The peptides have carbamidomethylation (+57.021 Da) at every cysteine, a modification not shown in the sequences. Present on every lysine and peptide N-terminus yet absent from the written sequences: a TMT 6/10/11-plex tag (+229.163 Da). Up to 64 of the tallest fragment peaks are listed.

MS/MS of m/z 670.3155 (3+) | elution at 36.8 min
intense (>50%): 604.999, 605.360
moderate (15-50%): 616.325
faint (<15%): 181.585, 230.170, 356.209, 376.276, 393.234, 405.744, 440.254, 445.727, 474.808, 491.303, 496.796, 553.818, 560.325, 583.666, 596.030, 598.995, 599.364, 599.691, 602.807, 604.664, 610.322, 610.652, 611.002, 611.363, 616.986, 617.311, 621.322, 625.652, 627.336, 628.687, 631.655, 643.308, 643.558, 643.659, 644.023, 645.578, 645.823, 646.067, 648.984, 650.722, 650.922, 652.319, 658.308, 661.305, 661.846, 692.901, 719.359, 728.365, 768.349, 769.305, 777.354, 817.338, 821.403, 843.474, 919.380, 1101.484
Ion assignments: 376.276 [y1]; 491.303 [y2]; 658.308 [y3]; 919.380 [y5]; 356.209 [b4^2]; 405.744 [b5^2]; 602.807 [b8^2]; 817.338 [b11^2]; 560.325 [y3-98]; 821.403 [y5-98]; 1101.484 [y7-98]; 440.254 [b6-98^2]; 496.796 [b7-98^2]; 553.818 [b8-98^2]; 627.336 [b9-98^2]; 768.349 [b11-98^2]; 648.984 [parent-64^3]; 230.170 [intact tag]
Top candidate: RTSHVS(ph)INM(ox)S(ph)DK
Estimated confidence: 0.90
Modified residues: phosphorylation on S6, oxidation on M9 and phosphorylation on S10 | Chemical formula: C71[13C]8H137N21[15N]2O31P2S | Calculated monoisotopic mass: 2007.9256 Da | Precursor mass error: -0.5 ppm | Cleavages seen: 7 of 11 | Protein: Uncharacterized protein (PF3D7_1435600, Q8ILA8) | Location: 218-229

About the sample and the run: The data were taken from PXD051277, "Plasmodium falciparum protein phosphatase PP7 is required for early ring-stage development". Sampled organism(s): Plasmodium falciparum 3D7. Sample details: strain: 3D7 DiCre PP7-HA:loxP; material: schizonts (saponin-lysed parasite pellet); medium: RPMI 1640 with Albumax II in human erythrocytes; extract: SMOAC phosphopeptide enrichment, basic reversed-phase fractionation; tmt channels: vehicle (DMSO) vs rapamycin-induced PP7 disruption, 5 each; fraction: fraction 4. Digestion was done with trypsin. Spectra were recorded on Orbitrap Eclipse using CID fragmentation.